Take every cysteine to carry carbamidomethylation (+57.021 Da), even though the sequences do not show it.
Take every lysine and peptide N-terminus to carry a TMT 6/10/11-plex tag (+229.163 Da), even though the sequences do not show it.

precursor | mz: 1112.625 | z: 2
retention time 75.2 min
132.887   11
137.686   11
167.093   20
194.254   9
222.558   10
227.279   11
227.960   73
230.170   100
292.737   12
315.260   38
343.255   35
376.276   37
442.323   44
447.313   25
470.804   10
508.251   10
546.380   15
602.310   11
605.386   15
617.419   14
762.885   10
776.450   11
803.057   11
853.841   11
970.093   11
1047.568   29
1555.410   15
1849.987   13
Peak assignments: 230.170 -> tag ion, 442.323 -> b2, 315.260 -> a1, 376.276 -> y1, 343.255 -> b1, 1047.568 -> b9, 447.313 -> y2, 605.386 -> b3, 546.380 -> y3, 617.419 -> y4, 776.450 -> b6
Peptide call: IVYGGGAAEISCSLAVAK
Confidence: almost certain
PTMs: only the fixed ones
Chemical formula: C93[13C]8H168N22[15N]2O29S
Theoretical neutral mass: 2223.2339 Da
Matched intensity: 58%

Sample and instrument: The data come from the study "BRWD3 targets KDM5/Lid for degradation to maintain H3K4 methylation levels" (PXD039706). The sample derives from Drosophila melanogaster. Recorded for this sample: material: embryos; time: 18-24 h after egg laying; extract: anti-HA immunoprecipitation; mixed conditions: BRWD3-HA IP and Oregon-R control IP, 3 replicates each. Digested with trypsin. Spectra were acquired by HCD fragmentation; the instrument was Orbitrap Fusion.